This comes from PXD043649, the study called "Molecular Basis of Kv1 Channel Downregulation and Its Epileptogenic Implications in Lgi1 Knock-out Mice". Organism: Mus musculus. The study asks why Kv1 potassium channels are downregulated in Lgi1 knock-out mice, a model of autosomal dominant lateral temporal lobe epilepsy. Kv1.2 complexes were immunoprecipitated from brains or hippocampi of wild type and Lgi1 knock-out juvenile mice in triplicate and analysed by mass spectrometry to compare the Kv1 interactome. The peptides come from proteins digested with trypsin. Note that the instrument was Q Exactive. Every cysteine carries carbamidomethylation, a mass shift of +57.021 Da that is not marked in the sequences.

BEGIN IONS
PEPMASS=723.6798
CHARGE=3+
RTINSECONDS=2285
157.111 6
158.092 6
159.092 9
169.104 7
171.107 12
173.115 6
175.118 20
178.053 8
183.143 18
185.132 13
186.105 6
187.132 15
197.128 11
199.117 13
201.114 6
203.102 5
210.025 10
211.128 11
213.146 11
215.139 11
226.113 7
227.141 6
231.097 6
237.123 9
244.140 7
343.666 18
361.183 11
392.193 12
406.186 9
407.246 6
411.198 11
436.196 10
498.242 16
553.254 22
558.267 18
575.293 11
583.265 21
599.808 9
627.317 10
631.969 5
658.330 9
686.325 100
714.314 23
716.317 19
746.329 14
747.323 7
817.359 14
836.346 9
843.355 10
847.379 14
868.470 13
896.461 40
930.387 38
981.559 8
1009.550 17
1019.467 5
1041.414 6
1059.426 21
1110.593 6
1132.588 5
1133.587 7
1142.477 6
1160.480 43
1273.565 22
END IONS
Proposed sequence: (fo)-RPEFQPLLTESESEHGER
P(correct): 0.85
Not ruled out: n/a
Elemental formula: C92H141N27O34; Theoretical neutral mass: 2168.0134 Da; Precursor error: +1.9 ppm; Intensity explained: 56%; Bonds covered: 13 of 17; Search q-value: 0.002; Source protein: EPM2A-interacting protein 1 (Epm2aip1, Q8VEH5); Observed mass: 2168.018 Da; Order taken from the database: R1-E3, S13-E14, G16-E17
Peak identities:
mz,ion
686.33,b5+
1160.48,y10+
896.46,b7+
930.39,y8+
714.31,y6+
1273.57,y11+
1059.43,y9+
175.12,y1+
558.27,b4+
343.67,b5++
1009.55,b8+
498.24,y4+
868.47,a7+
392.19,b6++
411.20,b3+
197.13,int(LT-H2O)
215.14,int(LT)
361.18,y3+
843.36,y7+
658.33,a5+
158.09,y1-NH3+
1142.48,y10-H2O+
231.10,int(TE)
1041.41,y9-H2O+
1110.59,b9+
203.10,int(TE-CO)